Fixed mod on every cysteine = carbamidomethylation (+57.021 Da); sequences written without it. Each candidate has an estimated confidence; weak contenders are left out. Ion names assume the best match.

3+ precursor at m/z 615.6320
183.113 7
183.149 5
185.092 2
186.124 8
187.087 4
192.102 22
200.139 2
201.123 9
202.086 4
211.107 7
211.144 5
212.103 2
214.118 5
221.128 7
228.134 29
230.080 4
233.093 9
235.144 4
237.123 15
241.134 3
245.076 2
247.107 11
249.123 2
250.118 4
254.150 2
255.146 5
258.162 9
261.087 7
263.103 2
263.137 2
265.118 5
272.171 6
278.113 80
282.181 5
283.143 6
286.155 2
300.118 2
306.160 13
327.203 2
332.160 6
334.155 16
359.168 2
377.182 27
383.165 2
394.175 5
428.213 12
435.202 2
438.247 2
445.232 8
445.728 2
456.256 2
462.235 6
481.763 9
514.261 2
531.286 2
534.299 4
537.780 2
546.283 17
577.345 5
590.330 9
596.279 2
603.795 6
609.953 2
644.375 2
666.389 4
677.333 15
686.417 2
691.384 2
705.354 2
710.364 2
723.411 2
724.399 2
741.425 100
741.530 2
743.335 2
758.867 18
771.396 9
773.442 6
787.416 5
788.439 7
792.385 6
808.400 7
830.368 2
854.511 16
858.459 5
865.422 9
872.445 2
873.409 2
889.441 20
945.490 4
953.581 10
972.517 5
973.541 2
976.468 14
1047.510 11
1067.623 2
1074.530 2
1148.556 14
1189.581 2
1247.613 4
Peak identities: 462.235 -> y3 | 590.330 -> y4 | 705.354 -> y5 | 792.385 -> y6 | 889.441 -> y7 | 976.468 -> y8 | 1047.510 -> y9 | 1148.556 -> y10 | 1247.613 -> y11 | 265.118 -> b2 | 247.107 -> b2-18 | 394.175 -> b3-18 | 237.123 -> a2 | 609.953 -> prec-17(3+)
Interpretation: YTFWVTASPSDKWEK, secure
Error: -2.1 ppm
Matched intensity: 16%
Backbone bonds with an ion: 10 of 14
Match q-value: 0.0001
Source protein: Flagellar radial spoke protein (LMXM_13_0430, E9AP67)
Protein's organism: Leishmania mexicana
Measured neutral mass: 1843.874 Da

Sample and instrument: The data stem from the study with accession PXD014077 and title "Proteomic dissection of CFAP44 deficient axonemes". Taxonomy: Leishmania mexicana MHOM/GT/2001/U1103. Experimental condition: strain: MHOM/GT/2001/U1103 Cas9 T7; material: flagellar skeletons (axonemes) of promastigotes; genotype: parental (Cas9 T7); extract: detergent- and salt-insoluble flagellar skeleton fraction. The protease here was trypsin. Spectra were acquired by HCD fragmentation; the instrument was Q Exactive.